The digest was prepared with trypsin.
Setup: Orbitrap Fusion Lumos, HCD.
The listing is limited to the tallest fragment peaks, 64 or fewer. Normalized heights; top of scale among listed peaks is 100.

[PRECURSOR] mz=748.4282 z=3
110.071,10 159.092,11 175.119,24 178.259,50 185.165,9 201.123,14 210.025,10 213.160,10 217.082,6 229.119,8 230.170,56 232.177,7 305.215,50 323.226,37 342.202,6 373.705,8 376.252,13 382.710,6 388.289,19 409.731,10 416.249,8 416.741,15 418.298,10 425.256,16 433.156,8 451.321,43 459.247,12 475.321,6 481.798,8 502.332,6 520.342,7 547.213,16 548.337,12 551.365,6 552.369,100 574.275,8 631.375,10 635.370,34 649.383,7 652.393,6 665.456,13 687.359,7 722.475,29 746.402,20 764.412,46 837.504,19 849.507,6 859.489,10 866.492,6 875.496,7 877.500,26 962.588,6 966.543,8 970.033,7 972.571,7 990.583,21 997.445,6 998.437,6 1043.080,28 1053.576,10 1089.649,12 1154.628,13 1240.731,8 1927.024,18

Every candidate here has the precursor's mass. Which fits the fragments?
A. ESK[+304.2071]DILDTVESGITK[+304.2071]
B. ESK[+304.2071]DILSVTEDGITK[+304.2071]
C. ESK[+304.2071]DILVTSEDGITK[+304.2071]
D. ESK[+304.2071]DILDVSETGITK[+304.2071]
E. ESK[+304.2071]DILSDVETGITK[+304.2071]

Candidate C, ESK[+304.2071]DILVTSEDGITK[+304.2071]. Compare the matched b and y ions: 10 for A, 12 for B, 15 for C, 10 for D and 10 for E.

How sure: near certain
Annotation:
217.082: b2
305.215: cleaved tag
342.202: int. DIL
373.705: b4-H2O²⁺
382.710: b4²⁺
433.156: int. TSED
451.321: y1
552.369: y2
631.375: b3-H2O
635.370: int. SK[+304.2071]D
649.383: b3
665.456: y3
722.475: y4
746.402: b4-H2O
764.412: b4
837.504: y5
849.507: a5
859.489: b5-H2O
877.500: b5
962.588: a6
966.543: y6
972.571: b6-H2O
990.583: b6
1053.576: y7
1089.649: b7
1154.628: y8